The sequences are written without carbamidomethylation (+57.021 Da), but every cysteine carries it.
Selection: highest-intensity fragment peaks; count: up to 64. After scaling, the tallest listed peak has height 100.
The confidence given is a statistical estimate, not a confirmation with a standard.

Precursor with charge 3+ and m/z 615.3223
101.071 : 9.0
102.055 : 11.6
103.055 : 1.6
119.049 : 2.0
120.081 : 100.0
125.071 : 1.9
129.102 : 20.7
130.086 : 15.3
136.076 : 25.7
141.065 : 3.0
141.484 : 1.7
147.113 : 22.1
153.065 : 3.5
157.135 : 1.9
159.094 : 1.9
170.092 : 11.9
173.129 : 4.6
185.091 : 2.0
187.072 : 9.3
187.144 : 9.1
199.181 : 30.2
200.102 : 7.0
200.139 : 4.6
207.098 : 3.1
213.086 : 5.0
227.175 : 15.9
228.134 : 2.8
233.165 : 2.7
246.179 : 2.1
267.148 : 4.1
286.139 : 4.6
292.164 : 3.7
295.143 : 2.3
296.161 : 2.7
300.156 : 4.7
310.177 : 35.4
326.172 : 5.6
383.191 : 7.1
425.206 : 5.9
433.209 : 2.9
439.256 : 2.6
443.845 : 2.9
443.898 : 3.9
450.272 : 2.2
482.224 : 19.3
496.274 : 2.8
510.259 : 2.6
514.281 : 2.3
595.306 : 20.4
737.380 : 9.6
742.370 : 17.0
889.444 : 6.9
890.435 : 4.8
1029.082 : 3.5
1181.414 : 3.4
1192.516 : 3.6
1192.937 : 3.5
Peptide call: IIETLGEAQFFLGDYK
Match probability: 99%
Could also be: nothing close
Modifications: none | Chemical formula: C87H130N18O26 | Calculated mass: 1842.9404 Da | Precursor error: +2.5 ppm | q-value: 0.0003 | Measured neutral mass: 1842.945 Da
Fragment annotation:
101.071 → immonium Q
102.055 → immonium E
120.081 → immonium F
129.102 → y1-H2O
130.086 → y1-NH3
136.076 → immonium Y
147.113 → y1
187.072 → internal-GE
199.181 → a2
200.102 → internal-AQ
227.175 → b2
267.148 → internal-FF-CO
286.139 → internal-LGD
292.164 → y2-H2O
295.143 → internal-FF
300.156 → internal-LGE
310.177 → y2
425.206 → y3
433.209 → internal-FLGD
439.256 → b4-H2O
482.224 → y4
595.306 → y5
742.370 → y6
889.444 → y7

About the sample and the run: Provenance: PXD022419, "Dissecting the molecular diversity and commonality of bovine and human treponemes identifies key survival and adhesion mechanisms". The sample: material: cell pellet. Digestion: trypsin. The peptides were measured on Q Exactive.